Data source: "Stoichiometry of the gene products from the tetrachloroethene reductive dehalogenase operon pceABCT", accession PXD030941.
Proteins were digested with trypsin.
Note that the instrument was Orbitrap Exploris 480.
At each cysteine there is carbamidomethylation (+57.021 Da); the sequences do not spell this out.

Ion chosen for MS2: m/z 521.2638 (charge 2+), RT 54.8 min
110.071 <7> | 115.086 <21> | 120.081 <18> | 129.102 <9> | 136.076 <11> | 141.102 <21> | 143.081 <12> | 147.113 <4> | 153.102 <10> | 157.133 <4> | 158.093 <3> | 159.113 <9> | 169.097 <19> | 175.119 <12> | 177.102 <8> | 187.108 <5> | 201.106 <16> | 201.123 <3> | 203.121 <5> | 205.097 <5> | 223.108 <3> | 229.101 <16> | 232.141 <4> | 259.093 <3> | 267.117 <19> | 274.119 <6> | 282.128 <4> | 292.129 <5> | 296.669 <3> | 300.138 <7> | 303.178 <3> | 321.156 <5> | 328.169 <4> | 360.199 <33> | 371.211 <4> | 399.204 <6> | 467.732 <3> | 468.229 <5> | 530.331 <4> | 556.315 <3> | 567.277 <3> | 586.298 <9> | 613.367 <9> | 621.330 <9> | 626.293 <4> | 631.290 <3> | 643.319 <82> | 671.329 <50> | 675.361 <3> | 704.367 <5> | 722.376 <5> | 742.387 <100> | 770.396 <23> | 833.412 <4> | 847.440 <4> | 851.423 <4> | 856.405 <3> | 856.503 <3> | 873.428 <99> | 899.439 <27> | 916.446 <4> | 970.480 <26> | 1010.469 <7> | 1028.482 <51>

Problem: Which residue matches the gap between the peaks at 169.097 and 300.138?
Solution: A residue mass of 131.040, that of methionine (M), matches the observed gap of 131.041.

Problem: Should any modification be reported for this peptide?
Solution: No modifications to list.

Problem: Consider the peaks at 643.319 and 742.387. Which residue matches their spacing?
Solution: Difference 99.068, in line with valine (V) (residue mass 99.068).

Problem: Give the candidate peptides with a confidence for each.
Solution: APMVGTFYR, probability 0.99

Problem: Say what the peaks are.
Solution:
| m/z | ion |
|---|---|
| 175.119 | y1 |
| 586.298 | y4 |
| 643.319 | y5 |
| 742.387 | y6 |
| 873.428 | y7 |
| 970.480 | y8 |
| 169.097 | b2 |
| 300.138 | b3 |
| 399.204 | b4 |
| 158.093 | y1-NH3 |
| 321.156 | y2-NH3 |
| 626.293 | y5-NH3 |
| 856.405 | y7-NH3 |
| 282.128 | b3-H2O |
| 141.102 | a2 |
| 371.211 | a4 |
| 201.106 | internal-PM-CO |
| 229.101 | internal-PM |
| 328.169 | internal-PMV |
| 120.081 | imm F |
| 136.076 | imm Y |

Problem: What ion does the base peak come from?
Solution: The peak at m/z 742.387 comes from y6, that is, the last 6 residues (VGTFYR), charge 1+.

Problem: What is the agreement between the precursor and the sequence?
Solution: m/z (calc) = 521.2629; error = +1.6 ppm.

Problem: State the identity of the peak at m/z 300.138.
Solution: The ion observed at m/z 300.138 is b3. It represents the first 3 residues (APM), charge 1+.